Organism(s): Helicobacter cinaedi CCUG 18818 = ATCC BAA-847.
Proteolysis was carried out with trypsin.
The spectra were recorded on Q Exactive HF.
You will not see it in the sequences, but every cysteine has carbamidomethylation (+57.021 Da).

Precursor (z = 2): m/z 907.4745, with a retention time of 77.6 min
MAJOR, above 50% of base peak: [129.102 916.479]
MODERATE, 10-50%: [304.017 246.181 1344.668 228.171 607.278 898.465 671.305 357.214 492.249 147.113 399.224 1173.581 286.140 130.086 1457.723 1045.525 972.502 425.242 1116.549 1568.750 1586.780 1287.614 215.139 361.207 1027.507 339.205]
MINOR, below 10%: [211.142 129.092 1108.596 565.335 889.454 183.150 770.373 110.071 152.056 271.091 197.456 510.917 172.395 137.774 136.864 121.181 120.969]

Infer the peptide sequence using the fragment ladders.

Precursor at m/z 907.4745 and 2+, hence neutral mass 1812.934 Da.

Start at 19.018 (water plus a proton) and follow the y series from the C-terminus:
y1 147.113: +128.095 = K
y2 246.181: +99.068 = V
y3 361.207: +115.026 = D
y4 492.249: +131.042 = M
y5 607.278: +115.029 = D
y ion 916.479: +309.201 = a gap, not read here
y ion 1045.525: +129.046 = E
y ion 1116.549: +71.024 = A
y ion 1173.581: +57.032 = G
y ion 1287.614: +114.033 = N
y ion 1457.723: +170.109 = a gap, perhaps A + V, or G + L/I
y ion 1586.780: +129.057 = E
From: last y ion; to: whole peptide (MH+); difference: 227.16 = a gap, perhaps K + V

From the N-terminus, the b series, with one proton (1.007) as its origin:
b2 228.171: +227.164 = a gap, perhaps K + V
b3 357.214: +129.043 = E
b ion 898.465: +541.251 = a gap, not read here
b ion 1108.596: +210.131 = a gap, perhaps L/I + P
b ion 1568.750: +460.154 = a gap, not read here
(MH+ - H2O) less the final b ion: 227.18 = a gap, perhaps K + V

b 1108.596 plus y 607.278 differs from the neutral mass plus two protons by 99.08 = V

Sequence with mass gaps: [227.164]E[170.109]NGAE[210.131]VDMDVK.

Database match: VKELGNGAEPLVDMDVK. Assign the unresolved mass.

227.164 Da is VK, whose residues add up to 227.163.
170.109 Da is LG, whose residues add up to 170.106.
210.131 Da is PL, whose residues add up to 210.137.
The whole peptide comes to 1812.929 Da, against 1812.934 measured.

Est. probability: 0.99
Peak assignments:
129.102,y1-H2O
916.479,y8
246.181,y2
1344.668,y13
228.171,b2
607.278,y5
898.465,b9
671.305,PLVDMD internal
357.214,b3
492.249,y4
147.113,y1
1173.581,y11
130.086,y1-NH3
1457.723,y14
1045.525,y9
425.242,PLVD internal
1116.549,y10
1568.750,b15
1586.780,y15
1287.614,y12
361.207,y3
1027.507,y9-H2O
339.205,b3-H2O
211.142,b2-NH3
1108.596,b11